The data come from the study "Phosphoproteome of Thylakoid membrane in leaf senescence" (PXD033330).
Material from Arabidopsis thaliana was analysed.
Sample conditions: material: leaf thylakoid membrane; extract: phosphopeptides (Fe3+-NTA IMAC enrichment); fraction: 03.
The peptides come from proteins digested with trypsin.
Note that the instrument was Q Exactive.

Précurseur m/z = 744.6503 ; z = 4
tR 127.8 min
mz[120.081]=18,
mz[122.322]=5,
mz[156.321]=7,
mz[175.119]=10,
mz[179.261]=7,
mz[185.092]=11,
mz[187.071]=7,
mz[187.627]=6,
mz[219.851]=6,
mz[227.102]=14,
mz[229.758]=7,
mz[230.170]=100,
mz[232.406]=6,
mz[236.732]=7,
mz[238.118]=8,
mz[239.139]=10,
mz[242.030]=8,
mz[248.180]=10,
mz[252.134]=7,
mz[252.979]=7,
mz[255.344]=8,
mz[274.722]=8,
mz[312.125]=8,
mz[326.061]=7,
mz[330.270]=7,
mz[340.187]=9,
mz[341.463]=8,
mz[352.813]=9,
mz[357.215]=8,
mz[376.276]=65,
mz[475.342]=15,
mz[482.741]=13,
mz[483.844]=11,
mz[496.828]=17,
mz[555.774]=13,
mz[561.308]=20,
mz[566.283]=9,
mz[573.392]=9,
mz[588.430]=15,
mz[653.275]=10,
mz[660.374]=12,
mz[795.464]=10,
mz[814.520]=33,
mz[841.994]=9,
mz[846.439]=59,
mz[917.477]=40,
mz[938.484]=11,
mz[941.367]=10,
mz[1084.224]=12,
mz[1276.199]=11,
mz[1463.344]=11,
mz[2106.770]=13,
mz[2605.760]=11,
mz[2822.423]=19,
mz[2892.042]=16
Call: [+229.1629]-TTEVGEAPATTTEAETTELPEIVK[+229.1629] (strong)
Mods: a TMT 6/10/11-plex tag on the N-terminus and a TMT 6/10/11-plex tag on K24; Molecular formula: C123[13C]8H217N27[15N]2O48; Precursor mass error: +2.7 ppm; Intensity explained: 45%; Bonds covered: 8 of 23; Neutral mass: 2974.572 Da; Specificity: one end was not made by the enzyme
Fragment ions: intact tag at 230.170, y1 at 376.276, b6 at 846.439, b7 at 917.477, y5 at 814.520, b3 at 561.308, y3 at 588.430, y2 at 475.342, b4 at 660.374, internal-ELP at 340.187